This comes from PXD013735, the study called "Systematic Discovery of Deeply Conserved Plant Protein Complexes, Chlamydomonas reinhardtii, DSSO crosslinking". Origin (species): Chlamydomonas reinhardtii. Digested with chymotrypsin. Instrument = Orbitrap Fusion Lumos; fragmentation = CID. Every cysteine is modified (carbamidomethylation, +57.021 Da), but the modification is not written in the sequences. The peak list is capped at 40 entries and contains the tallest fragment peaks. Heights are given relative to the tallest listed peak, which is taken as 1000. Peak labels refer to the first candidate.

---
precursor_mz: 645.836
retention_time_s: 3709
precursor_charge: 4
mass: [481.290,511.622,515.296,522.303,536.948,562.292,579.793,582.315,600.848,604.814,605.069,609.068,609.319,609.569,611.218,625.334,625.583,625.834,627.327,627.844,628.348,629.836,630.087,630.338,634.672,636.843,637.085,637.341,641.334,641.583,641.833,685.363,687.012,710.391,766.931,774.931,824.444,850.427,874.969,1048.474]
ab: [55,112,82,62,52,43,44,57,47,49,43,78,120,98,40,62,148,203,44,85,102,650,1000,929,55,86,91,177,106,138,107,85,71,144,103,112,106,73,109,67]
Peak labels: 522.303 y4, 582.315 y9^2, 710.391 y11^2, 766.931 y12^2, 511.622 y12^3, 824.444 y13^2, 874.969 y14^2, 685.363 b6, 1048.474 b9, 687.012 b17^3, 629.836 parent-CH4SO^4, 641.334 parent-H2O^4, 641.583 parent-NH3^4, 630.087 parent-CH4SO^4 iso1, 630.338 parent-CH4SO^4 iso2, 641.833 parent-NH3^4 iso1
Peptide: ALRESQM[Oxidation]TDIQKQIREDVTRF (prob. 0.90)
PTMs: oxidation on M7 | Calculated monoisotopic mass: 2579.3126 Da | Backbone bonds with an ion: 7 of 20 | From protein: Thylakoid membrane protein (CHLRE_16g665250v5, A8JF87) | Organism: Chlamydomonas reinhardtii | Observed mass: 2579.315 Da | Stretches of unproven order: A1-Q6, Q11-K12, Q13-D17, V18-F21